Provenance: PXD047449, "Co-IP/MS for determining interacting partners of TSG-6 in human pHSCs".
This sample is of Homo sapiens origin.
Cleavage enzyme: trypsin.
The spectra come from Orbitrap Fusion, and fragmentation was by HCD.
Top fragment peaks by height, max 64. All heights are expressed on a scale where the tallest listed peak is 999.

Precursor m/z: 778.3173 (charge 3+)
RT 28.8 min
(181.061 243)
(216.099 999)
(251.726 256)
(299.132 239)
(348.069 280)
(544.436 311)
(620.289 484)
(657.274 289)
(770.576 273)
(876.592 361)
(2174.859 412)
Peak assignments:
- b2, 216.099
- y5, 620.289
What it could be:
1. SQM(ox)TQEASDEAEDM(ox)KEAMNR [30%]
2. SQMTQEASDEAEDM(ox)KEAM(ox)NR [15%]
3. SQM(ox)TQEASDEAEDMKEAM(ox)NR [10%]
The peaks do not settle the modification site.
Measured neutral mass: 2331.930 Da